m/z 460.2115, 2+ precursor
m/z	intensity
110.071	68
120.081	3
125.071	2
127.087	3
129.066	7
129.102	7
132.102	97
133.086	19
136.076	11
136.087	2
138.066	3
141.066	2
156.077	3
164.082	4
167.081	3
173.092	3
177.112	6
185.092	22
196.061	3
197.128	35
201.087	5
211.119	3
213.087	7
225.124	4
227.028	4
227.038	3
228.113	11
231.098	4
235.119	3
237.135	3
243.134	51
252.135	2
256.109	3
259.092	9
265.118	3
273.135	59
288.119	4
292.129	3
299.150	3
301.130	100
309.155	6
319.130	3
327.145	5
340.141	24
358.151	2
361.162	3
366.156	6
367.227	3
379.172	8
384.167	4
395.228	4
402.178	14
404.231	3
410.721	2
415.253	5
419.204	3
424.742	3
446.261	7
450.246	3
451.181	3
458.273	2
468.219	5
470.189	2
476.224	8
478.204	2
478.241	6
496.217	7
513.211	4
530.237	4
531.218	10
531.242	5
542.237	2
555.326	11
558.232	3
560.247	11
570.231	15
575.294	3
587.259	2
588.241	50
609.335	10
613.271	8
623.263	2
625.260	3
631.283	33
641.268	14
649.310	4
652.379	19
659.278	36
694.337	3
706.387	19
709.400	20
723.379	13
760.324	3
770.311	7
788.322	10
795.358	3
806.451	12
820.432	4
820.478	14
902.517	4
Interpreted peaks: 132.102: y1, 301.130: b2, 402.178: b3, 531.218: b4, 588.241: b5, 659.278: b6, 788.322: b7, 243.134: y2-18, 384.167: b3-18, 513.211: b4-18, 570.231: b5-18, 641.268: b6-18, 770.311: b7-18, 273.135: a2, 560.247: a5, 631.283: a6, 760.324: a7, 129.066: internal GA, 173.092: internal AE-28, 201.087: internal AE, 213.087: internal TE-18, 231.098: internal TE, 265.118: internal YT, 288.119: internal TEG, 451.181: internal YTEG, 110.071: Imm-H, 136.076: Imm-Y
Leading candidate: HYTEGAEL
Confidence: 99%
Formula: C40H58N10O15; Share of listed intensity explained: 58%; Bonds covered: 6 of 7; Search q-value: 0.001; Measured neutral mass: 918.408 Da; Order taken from the database: H1-Y2

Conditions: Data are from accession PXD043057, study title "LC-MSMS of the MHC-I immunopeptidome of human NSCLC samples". Sample: Homo sapiens. Enzyme: none (no digestion step). Instrument: orbitrap.